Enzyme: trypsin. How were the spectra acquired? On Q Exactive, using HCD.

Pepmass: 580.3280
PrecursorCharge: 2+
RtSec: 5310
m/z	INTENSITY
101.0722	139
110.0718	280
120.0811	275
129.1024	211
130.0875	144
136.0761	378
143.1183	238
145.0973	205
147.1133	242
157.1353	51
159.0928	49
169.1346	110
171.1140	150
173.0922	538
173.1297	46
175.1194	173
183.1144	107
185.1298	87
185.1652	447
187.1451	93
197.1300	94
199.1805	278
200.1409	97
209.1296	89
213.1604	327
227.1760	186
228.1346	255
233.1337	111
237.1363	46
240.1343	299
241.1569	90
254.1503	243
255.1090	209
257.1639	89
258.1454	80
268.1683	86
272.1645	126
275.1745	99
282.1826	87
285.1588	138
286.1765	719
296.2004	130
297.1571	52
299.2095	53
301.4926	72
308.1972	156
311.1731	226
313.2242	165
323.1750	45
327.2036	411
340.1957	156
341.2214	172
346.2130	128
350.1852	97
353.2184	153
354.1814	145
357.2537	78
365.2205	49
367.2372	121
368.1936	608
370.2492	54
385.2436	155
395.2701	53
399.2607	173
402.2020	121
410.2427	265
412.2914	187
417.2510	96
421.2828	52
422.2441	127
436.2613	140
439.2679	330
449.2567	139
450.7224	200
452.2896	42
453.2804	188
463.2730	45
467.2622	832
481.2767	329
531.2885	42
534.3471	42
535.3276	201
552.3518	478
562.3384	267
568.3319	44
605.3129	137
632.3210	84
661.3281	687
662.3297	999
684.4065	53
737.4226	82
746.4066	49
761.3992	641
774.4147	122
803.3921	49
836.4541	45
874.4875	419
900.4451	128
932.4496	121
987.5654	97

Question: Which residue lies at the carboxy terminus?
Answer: Lysine (K)

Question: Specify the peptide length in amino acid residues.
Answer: The peptide is 12 residues long.

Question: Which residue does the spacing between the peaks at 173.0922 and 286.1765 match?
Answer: The peaks are 113.0843 apart, matching leucine or isoleucine (L/I) with residue mass 113.0841.

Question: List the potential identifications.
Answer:
1. TAILVGGMAAQK - 0.99

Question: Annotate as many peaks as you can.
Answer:
  147.1133 y1
  275.1745 y2
  346.2130 y3
  417.2510 y4
  605.3129 y6
  662.3297 y7
  761.3992 y8
  874.4875 y9
  987.5654 y10
  173.0922 b2
  286.1765 b3
  399.2607 b4
  129.1024 y1-H2O
  130.0875 y1-NH3
  257.1639 y2-H2O
  258.1454 y2-NH3
  268.1683 b3-H2O
  145.0973 a2
  327.2036 internal-LVGG
  101.0722 imm Q

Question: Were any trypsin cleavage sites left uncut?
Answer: It has none.

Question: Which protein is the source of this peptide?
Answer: ATP-dependent RNA helicase (DDX24, A0A8V0Z289, Gallus gallus), residues 383 to 394.